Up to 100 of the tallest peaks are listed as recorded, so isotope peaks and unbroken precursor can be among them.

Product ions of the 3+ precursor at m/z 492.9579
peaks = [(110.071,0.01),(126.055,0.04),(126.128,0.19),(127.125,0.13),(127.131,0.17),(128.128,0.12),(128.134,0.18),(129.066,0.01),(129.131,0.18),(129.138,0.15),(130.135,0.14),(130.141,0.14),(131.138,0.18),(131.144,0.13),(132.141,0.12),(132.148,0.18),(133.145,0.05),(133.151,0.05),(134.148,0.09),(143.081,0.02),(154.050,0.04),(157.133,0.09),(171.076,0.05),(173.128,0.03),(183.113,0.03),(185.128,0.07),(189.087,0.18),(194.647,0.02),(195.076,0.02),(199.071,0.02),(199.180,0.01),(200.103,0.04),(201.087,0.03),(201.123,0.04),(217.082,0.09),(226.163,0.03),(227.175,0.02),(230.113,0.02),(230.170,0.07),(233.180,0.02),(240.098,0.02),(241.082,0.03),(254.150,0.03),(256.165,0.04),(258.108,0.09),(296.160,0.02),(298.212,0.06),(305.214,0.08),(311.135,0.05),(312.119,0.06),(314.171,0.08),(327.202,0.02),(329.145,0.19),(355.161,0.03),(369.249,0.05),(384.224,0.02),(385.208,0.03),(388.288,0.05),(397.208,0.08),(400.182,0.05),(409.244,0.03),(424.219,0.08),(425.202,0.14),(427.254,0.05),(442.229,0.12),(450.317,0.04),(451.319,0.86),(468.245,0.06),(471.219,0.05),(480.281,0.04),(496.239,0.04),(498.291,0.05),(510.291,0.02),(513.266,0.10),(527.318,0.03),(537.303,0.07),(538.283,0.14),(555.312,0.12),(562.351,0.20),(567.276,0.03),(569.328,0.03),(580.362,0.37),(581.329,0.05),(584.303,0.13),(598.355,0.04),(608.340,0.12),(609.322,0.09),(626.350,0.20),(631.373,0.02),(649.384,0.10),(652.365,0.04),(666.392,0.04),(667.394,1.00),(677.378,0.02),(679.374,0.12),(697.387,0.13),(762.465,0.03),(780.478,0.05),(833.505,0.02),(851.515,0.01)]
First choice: QEALLAAISEK[+304.2071]
Assignment confidence: firm
Competing matches: -
PTMs: a TMTpro tag on K11; Molecular formula: C59[13C]7H114N14[15N]2O21; Precursor mass error: -0.1 ppm; Explained intensity: 85%; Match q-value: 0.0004; Precursor neutral mass: 1475.852 Da
Assignments: 667.394 = y3 | 451.319 = y1 | 580.362 = y2 | 562.351 = y2-H2O | 626.350 = b6 | 126.128 = reporter | 329.145 = b3 | 128.134 = reporter | 131.138 = reporter | 189.087 = int SE-CO | 129.131 = reporter | 132.148 = reporter | 127.131 = reporter | 129.138 = reporter | 130.135 = reporter | 538.283 = b5-NH3 | 130.141 = reporter | 425.202 = b4-NH3 | 127.125 = reporter | 131.144 = reporter | 697.387 = b7 | 132.141 = reporter | 442.229 = b4 | 679.374 = b7-H2O | 555.312 = b5 | 128.128 = reporter | 608.340 = b6-H2O | 649.384 = y3-H2O | 217.082 = int SE | 134.148 = reporter | 258.108 = b2 | 609.322 = b6-NH3 | 157.133 = int AL-CO | 424.219 = b4-H2O | 305.214 = tag ion | 314.171 = int EAL | 185.128 = int AL | 537.303 = b5-H2O | 312.119 = b3-NH3 | 298.212 = int ALL | 780.478 = y4 | 311.135 = b3-H2O | 369.249 = int ALLA | 133.145 = reporter | 133.151 = reporter | 427.254 = int EALL | 598.355 = a6 | 666.392 = y10-NH3²⁺ | 256.165 = int LAA | 201.123 = int IS | 201.087 = int EA | 762.465 = y4-H2O | 226.163 = y1²⁺ | 183.113 = int IS-H2O | 241.082 = b2-NH3 | 173.128 = int IS-CO | 527.318 = a5 | 240.098 = b2-H2O | 230.113 = a2 | 227.175 = int LL | 199.071 = int SE-H2O | 296.160 = int EAL-H2O | 833.505 = y5-H2O | 143.081 = int AA | 851.515 = y5 | 199.180 = int LL-CO

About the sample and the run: The sample is from Rattus norvegicus. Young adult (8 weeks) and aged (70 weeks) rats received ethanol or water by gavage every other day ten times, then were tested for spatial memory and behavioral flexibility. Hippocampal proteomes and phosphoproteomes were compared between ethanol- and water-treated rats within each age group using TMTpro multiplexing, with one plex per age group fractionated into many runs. Sample details: material: hippocampus; time: young adult (8 weeks old at start); tmt mix: ethanol gavage and water gavage rats; fraction: 18. Protease used: trypsin. What were the spectra measured on? Q Exactive HF.